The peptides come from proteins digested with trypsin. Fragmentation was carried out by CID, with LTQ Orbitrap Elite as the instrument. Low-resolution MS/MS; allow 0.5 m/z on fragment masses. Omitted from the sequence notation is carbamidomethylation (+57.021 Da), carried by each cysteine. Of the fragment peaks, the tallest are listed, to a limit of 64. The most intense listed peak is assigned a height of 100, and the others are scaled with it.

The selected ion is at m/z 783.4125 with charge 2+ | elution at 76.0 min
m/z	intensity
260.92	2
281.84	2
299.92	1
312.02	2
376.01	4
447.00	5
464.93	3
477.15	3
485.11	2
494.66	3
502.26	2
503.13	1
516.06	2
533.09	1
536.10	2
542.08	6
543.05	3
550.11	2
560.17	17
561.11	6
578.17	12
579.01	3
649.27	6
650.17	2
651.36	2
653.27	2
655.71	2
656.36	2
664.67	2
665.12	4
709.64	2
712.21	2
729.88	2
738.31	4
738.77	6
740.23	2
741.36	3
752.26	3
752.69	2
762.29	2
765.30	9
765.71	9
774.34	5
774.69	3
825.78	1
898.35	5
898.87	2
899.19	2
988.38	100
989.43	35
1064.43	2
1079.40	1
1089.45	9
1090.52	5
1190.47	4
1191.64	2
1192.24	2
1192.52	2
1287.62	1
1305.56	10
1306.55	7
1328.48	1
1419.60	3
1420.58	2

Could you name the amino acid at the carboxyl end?
Lysine, written K.

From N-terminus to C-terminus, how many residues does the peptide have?
Residue count: 13.

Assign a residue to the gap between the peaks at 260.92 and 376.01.
The spacing comes out at 115.09. That corresponds to aspartate (D), residue mass 115.03.

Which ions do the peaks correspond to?
mz,ion
260.92,b2
376.01,b3
477.15,b4
494.66,y8²⁺
560.17,b5-H2O
578.17,b5
579.01,b5 M+1
649.27,y5
650.17,y5 M+1
653.27,y11²⁺
762.29,y6
774.34,precursor-H2O²⁺
988.38,y8
989.43,y8 M+1
1064.43,b9
1089.45,y9
1090.52,y9 M+1
1190.47,y10
1191.64,y10 M+1
1305.56,y11
1306.55,y11 M+1
1419.60,b12
1420.58,b12 M+1

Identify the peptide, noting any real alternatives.
- FIDTTPELFQQVK 0.99

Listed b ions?
b2, b3, b4, b5, b9 and b12.

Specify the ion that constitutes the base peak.
The signal at m/z 988.38 corresponds to y8, namely the last 8 residues (PELFQQVK), charge 1+.

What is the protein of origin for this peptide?
Pyruvate carboxylase (A4U53_30000, A0A179BG67, Rhizobium leguminosarum), residues 456 to 468 (shared; other genes: 11).

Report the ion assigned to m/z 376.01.
The m/z 376.01 peak is b3, meaning the first 3 residues (FID), charge 1+.